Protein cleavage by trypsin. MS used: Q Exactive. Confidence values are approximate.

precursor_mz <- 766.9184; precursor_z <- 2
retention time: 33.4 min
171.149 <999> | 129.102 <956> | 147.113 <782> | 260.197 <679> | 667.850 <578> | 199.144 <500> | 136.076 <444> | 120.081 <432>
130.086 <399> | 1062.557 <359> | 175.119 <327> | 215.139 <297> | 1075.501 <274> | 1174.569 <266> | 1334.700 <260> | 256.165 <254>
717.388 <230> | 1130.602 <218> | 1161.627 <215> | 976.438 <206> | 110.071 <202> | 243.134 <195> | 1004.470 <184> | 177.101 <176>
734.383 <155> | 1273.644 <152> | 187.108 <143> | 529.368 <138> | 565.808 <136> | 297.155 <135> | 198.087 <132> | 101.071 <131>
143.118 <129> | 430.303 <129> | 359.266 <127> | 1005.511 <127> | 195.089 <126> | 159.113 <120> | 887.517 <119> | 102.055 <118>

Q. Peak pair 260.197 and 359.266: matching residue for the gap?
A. The gap amounts to 99.069; the matching residue is valine (V) at residue mass 99.068.

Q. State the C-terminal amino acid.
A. Lysine [K].

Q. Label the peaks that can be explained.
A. y1 147.113, y2 260.197, y3 359.266, y4 430.303, y5 529.368, y8 887.517, y10 1130.602, y10²⁺ 565.808, y12 1334.700, y12²⁺ 667.850, y13²⁺ 717.388, b2 199.144, b3 256.165, b9 1004.470, b11 1174.569, b12 1273.644, y1-H2O 129.102, y1-NH3 130.086, a2 171.149, imm. Q 101.071, imm. F 120.081

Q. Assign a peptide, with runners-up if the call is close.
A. VVGFDQDKDVAVLK
Confidence in the match: confident

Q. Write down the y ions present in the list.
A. y1, y2, y3, y4, y5, y8, y10, y12 and y13.

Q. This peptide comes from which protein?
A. Protease Do-like 1, chloroplastic (LOC107822689, A0A1S4CUR0, Nicotiana tabacum), residues 187 to 200.